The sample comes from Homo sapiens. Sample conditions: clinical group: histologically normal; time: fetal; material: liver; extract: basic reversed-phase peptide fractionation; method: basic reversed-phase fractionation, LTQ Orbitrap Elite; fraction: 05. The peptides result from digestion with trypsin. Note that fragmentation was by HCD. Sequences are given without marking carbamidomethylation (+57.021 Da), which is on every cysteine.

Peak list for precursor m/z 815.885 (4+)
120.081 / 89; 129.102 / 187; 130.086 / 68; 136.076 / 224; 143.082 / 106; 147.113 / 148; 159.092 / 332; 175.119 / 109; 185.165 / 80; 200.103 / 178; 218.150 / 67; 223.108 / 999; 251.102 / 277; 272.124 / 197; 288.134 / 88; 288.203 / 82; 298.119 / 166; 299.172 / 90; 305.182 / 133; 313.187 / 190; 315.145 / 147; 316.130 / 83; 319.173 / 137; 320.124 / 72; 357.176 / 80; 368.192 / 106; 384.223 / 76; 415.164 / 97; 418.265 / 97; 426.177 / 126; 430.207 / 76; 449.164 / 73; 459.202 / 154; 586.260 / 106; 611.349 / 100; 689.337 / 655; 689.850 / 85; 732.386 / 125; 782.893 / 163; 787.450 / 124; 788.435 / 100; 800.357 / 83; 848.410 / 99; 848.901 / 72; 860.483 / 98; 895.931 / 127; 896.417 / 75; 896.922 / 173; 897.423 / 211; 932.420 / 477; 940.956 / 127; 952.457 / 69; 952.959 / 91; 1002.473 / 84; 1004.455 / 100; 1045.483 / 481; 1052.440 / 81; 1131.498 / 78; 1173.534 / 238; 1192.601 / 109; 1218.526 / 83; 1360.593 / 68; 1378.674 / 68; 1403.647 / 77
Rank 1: SYSEVSRNESLESPMGEWGFQKGQEISAK [probable, 90%]
Modified residues: none | Molecular formula: C140H214N38O50S | Theoretical neutral mass: 3259.5092 Da | Bond coverage: 9 of 28 | From protein: Starch-binding domain-containing protein 1 (STBD1, O95210) | Residues: 136-164 | Measured neutral mass: 3259.511 Da | Stretches of unproven order: S1-Y2, S3-P14, G16-Q21, G23-E25
Annotated peaks:
120.081 / 89 = imm(F); 129.102 / 187 = y1-18; 130.086 / 68 = y1-17; 136.076 / 224 = imm(Y); 143.082 / 106 = unknown; 147.113 / 148 = y1; 159.092 / 332 = imm(W); 175.119 / 109 = unknown; 185.165 / 80 = unknown; 200.103 / 178 = unknown; 218.150 / 67 = y2; 223.108 / 999 = a2; 251.102 / 277 = b2; 272.124 / 197 = unknown; 288.134 / 88 = unknown; 288.203 / 82 = unknown; 298.119 / 166 = int SPM-18; 299.172 / 90 = unknown; 305.182 / 133 = y3; 313.187 / 190 = unknown; 315.145 / 147 = unknown; 316.130 / 83 = int SPM; 319.173 / 137 = unknown; 320.124 / 72 = b3-18; 357.176 / 80 = unknown; 368.192 / 106 = unknown; 384.223 / 76 = unknown; 415.164 / 97 = int PMGE; 418.265 / 97 = y4; 426.177 / 126 = unknown; 430.207 / 76 = unknown; 449.164 / 73 = b4-18; 459.202 / 154 = unknown; 586.260 / 106 = unknown; 611.349 / 100 = unknown; 689.337 / 655 = unknown; 689.850 / 85 = unknown; 732.386 / 125 = y7; 782.893 / 163 = y14^2; 787.450 / 124 = unknown; 788.435 / 100 = unknown; 800.357 / 83 = unknown; 848.410 / 99 = y15^2; 848.901 / 72 = unknown; 860.483 / 98 = y8; 895.931 / 127 = unknown; 896.417 / 75 = unknown; 896.922 / 173 = unknown; 897.423 / 211 = unknown; 932.420 / 477 = unknown; 940.956 / 127 = unknown; 952.457 / 69 = unknown; 952.959 / 91 = unknown; 1002.473 / 84 = unknown; 1004.455 / 100 = unknown; 1045.483 / 481 = unknown; 1052.440 / 81 = unknown; 1131.498 / 78 = unknown; 1173.534 / 238 = unknown; 1192.601 / 109 = unknown; 1218.526 / 83 = unknown; 1360.593 / 68 = unknown; 1378.674 / 68 = unknown; 1403.647 / 77 = unknown
Another precursor seems to contribute: AAEWQLDQPSWSGR/2 at m/z 815.89, with b2 143.082, y1 175.119, b3 272.124, y3 319.173, b5 586.260, y6 689.337, y8 932.420